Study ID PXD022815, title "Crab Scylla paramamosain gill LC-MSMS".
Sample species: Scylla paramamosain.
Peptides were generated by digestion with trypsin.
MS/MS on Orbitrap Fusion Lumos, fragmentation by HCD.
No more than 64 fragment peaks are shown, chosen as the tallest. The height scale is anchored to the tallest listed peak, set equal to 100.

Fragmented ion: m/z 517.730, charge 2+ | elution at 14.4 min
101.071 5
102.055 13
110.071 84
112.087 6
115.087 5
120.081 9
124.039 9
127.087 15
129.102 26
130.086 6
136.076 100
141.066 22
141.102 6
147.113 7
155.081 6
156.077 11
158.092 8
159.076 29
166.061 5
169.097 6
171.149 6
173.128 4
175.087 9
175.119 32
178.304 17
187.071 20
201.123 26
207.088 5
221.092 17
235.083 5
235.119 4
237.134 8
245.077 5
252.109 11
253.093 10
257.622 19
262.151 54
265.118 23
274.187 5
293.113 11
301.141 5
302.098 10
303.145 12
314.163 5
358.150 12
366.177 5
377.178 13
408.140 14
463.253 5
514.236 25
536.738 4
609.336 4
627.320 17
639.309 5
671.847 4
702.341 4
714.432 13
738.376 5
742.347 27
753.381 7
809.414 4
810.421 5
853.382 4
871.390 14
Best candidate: YEDIHDSR
Confidence: confident
Other possibilities: none
Modified residues: none; Cleavages seen: 7 of 7; Observed mass: 1033.445 Da; Peptide ends: one end was not made by the enzyme; Residues whose order the peaks leave open: none
Peak labels: 175.119 y1; 262.151 y2; 377.178 y3; 514.236 y4; 257.622 y4 2+; 627.320 y5; 314.163 y5 2+; 742.347 y6; 871.390 y7; 293.113 b2; 408.140 b3; 158.092 y1-NH3; 853.382 y7-H2O; 265.118 a2; 245.077 int ED; 253.093 int HD; 366.177 int DIH; 102.055 immonium E; 110.071 immonium H; 112.087 immonium R-NH3; 136.076 immonium Y